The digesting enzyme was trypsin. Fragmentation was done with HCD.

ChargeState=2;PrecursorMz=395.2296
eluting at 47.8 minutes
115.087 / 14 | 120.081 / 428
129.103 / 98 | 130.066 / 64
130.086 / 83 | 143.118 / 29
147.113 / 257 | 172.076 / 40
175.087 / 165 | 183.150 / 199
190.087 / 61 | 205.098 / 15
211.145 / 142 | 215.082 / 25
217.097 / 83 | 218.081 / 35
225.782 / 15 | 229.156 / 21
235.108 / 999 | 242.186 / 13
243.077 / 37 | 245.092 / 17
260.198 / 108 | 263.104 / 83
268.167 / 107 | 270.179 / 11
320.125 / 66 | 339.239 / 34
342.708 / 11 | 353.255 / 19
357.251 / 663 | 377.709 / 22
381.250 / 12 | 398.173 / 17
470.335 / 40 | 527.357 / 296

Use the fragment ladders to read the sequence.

The precursor at m/z 395.2296, charge 2+, has a neutral mass of 788.445 Da.

y series read C-terminus first; origin at water plus a proton (19.018):
y1 147.113: +128.095 = K
y2 260.198: +113.085 = L/I
y3 357.251: +97.053 = P
y4 470.335: +113.084 = L/I
y5 527.357: +57.022 = G
Going from the last y ion to the whole peptide (MH+): 262.09 = a gap consistent with D + F, or M + M

The b-ion series, read from the N-terminus, with a start of 1.007 (one proton):
b2 263.104: +262.097 = a gap consistent with D + F, or M + M
b3 320.125: +57.021 = G

Together the steps give <gap 262.097>GLPLK, with each open stretch written as its mass. Read L as L or I.

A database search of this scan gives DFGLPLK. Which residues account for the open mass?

DF accounts for the 262.097 gap (calc. 262.095).
Its calculated mass is 788.443 Da, and the precursor gives 788.445.

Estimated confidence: 90%
Also possible: FDGIPLK: 5%
Peak identities, taking the likeliest candidate:
imm(F): 120.081
y1-H2O: 129.103
y1-NH3: 130.086
y1: 147.113
int(LP-CO): 183.150
int(FG): 205.098
int(LP): 211.145
a2: 235.108
y2-H2O: 242.186
b2-H2O: 245.092
y2: 260.198
b2: 263.104
int(GLP): 268.167
b3: 320.125
y3-H2O: 339.239
y3: 357.251
int(GLPL): 381.250
y4: 470.335
y5: 527.357